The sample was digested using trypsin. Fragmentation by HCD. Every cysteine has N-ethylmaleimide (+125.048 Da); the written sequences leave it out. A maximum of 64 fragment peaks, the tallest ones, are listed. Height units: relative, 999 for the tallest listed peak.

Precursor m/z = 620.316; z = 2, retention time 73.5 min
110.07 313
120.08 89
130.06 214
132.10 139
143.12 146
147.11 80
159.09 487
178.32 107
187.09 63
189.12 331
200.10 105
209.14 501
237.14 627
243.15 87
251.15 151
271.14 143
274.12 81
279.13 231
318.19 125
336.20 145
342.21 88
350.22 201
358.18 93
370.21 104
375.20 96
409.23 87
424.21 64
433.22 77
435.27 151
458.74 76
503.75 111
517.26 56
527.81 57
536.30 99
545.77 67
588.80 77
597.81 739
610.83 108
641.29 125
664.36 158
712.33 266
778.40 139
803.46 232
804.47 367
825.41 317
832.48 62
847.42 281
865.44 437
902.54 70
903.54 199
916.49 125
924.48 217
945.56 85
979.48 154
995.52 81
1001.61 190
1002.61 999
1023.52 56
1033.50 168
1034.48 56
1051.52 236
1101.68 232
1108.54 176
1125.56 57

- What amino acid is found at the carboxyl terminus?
  Residue: leucine or isoleucine (L/I).

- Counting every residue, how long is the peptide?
  10 amino acid residues.

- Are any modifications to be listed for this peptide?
  No, nothing to report.

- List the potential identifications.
  LHVWQNSWGL
Chance of being right: 0.99

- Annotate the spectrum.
  imm. W (159.09) | b7 (865.44) | y2 (189.12) | imm. H (110.07) | b7-H2O (847.42) | b8 (1051.52) | b3 (350.22) | b9 (1108.54) | b8-H2O (1033.50) | b5 (664.36) | b2 (251.15) | b6 (778.40) | y1 (132.10) | b4 (536.30) | y3 (375.20) | b7^2 (433.22) | b9-H2O^2 (545.77) | b7-H2O^2 (424.21) | b8-NH3 (1034.48) | b8-H2O^2 (517.26) | a8 (1023.52)

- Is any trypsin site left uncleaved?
  No, none.

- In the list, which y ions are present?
  y1, y2 and y3.

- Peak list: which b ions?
  b2, b3, b4, b5, b6, b7, b8 and b9.

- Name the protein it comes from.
  proline--tRNA ligase (Rt10032_c03g1373, A0A511KBP8, Rhodotorula toruloides), residues 461 to 470; it is shared, with other genes numbering 2.